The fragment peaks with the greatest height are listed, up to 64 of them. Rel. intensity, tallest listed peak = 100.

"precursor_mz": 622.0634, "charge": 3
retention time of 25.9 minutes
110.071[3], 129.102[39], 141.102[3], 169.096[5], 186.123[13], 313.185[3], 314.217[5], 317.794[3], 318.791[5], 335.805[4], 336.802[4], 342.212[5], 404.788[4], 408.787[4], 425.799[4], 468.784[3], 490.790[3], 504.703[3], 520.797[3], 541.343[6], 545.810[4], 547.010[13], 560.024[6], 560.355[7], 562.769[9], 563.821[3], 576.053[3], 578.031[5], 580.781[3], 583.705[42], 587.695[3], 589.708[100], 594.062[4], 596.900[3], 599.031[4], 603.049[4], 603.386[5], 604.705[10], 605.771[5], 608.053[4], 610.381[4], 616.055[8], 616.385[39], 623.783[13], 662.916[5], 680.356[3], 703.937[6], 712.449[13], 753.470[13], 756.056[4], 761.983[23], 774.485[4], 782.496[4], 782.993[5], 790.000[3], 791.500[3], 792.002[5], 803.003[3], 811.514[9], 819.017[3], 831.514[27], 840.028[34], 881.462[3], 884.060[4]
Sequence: GKGVVVVIKRRSGQRKP (prob. 0.90)
Calculated monoisotopic mass: 1863.1643 Da; Intensity explained: 39%; Source protein: Large ribosomal subunit protein eL28 (RPL28, P46779); Taxon: Homo sapiens; Observed mass: 1863.168 Da; Residues the ladder does not order: V7-R11, S12-P17
Annotated peaks:
169.096  b2-17
186.123  b2
314.217  a4
342.212  b4
541.343  y14^3
560.355  y15^3
596.900  b11^2
603.049  y16^3
603.386  y16^3 13C
616.055  p-18^3
616.385  p-17^3
662.916  y11^2
703.937  y12-17^2
712.449  y12^2
753.470  y13-17^2
761.983  y13^2
803.003  y14-17^2
811.514  y14^2
831.514  y15-17^2
840.028  y15^2

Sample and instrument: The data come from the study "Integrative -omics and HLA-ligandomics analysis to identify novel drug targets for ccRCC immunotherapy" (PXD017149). The sample is from Homo sapiens. Conditions of this sample: material: tumor tissue; clinical group: clear cell renal cell carcinoma; extract: HLA class II peptides (Tü39 and L243 immunoprecipitation). Take into account that no protease digestion was applied to these peptides. The mass spectrometer used was LTQ Orbitrap, with HCD as the fragmentation method.